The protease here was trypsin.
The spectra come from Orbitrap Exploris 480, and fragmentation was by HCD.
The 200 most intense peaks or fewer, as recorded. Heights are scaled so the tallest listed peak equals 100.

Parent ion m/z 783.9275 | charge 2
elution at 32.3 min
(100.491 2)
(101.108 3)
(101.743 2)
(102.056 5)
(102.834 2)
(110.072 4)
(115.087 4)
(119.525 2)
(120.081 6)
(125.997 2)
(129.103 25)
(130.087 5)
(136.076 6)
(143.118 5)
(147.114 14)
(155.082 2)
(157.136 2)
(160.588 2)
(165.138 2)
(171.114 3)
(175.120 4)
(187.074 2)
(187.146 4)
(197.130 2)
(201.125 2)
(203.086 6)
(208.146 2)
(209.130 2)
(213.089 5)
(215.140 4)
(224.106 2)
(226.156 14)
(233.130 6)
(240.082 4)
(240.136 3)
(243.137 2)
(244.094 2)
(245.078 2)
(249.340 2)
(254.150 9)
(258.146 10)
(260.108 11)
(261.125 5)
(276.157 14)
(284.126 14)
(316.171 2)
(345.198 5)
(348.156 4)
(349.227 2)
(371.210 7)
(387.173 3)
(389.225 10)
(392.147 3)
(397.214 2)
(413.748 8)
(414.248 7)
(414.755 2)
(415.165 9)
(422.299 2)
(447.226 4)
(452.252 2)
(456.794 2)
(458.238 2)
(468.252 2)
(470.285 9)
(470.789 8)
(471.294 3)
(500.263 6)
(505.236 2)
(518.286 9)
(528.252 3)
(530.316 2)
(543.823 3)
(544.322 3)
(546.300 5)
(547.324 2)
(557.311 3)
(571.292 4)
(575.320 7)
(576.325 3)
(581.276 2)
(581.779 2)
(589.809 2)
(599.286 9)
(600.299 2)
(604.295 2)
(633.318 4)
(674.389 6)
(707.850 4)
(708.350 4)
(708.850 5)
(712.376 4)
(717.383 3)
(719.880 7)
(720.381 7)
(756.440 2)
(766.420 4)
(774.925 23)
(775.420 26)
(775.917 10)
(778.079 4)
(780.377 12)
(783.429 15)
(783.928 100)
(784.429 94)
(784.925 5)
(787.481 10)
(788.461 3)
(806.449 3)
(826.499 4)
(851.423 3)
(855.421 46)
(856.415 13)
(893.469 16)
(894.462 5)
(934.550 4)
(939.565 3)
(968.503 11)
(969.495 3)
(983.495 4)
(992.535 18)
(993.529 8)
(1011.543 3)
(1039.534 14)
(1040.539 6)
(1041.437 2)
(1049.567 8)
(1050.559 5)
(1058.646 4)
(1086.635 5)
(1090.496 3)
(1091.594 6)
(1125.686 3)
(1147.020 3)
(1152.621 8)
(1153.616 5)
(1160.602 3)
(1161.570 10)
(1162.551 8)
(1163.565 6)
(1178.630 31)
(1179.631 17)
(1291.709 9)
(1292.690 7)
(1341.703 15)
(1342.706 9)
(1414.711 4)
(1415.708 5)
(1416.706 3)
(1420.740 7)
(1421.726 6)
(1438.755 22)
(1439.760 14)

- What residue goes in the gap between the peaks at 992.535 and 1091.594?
  It works out to 99.059, which fits valine (V) (residue mass 99.068).

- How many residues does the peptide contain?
  Residue count: 13.

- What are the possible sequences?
  - KPYSVVLFDEIEK, probability 0.99

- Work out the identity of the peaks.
  y1 +K = 147.114; y2 +E = 276.157; y4 +EI = 518.286; y5 +D = 633.318; y6 +F = 780.377; y7 +L = 893.469; y7^2+ = 447.226; y8 +V = 992.535; y9 +V = 1091.594; y9^2+ = 546.300; y11 +YS = 1341.703; y12 +P = 1438.755; y12^2+ = 719.880; b2 +KP = 226.156; b3 +Y = 389.225; b5 +SV = 575.320; b6 +V = 674.389; b7 +L = 787.481; b8 +F = 934.550; b9 +D = 1049.567; b10 +E = 1178.630; b10^2+ = 589.809; b11 +I = 1291.709; b12 +E = 1420.740; y1-18 = 129.103; y1-17 = 130.087; y2-18 = 258.146; y4-18 = 500.263; y12-17 = 1421.726; b2-18 = 208.146; b2-17 = 209.130; b3-18 = 371.210; b4-18 = 458.238; b5-18 = 557.311; b10-18 = 1160.602; b10-17 = 1161.570; a1 = 101.108; a5 = 547.324; p-18^2+ = 774.925; p-17^2+ = 775.420; p^2+ = 783.928; internal EI-28 = 215.140; internal PY-28 = 233.130; internal EI = 243.137; internal DE = 245.078; internal PY = 261.125; internal PYS = 348.156; internal FDE = 392.147; internal LFDE = 505.236; Imm-E = 102.056; Imm-F = 120.081; Imm-Y = 136.076; b5 iso1 = 576.325; y12^2+ iso1 = 720.381; p-17^2+ iso1 = 775.917; p^2+ iso1 = 784.429; p^2+ iso2 = 784.925; y8 iso1 = 993.529; b10 iso1 = 1179.631; y11 iso1 = 1342.706; y12 iso1 = 1439.760

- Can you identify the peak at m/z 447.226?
  You are looking at y7^2+ at m/z 447.226, which corresponds to the last 7 residues (LFDEIEK), charge 2+.

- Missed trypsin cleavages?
  Zero.

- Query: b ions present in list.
  b2, b3, b5, b6, b7, b8, b9, b10, b11 and b12.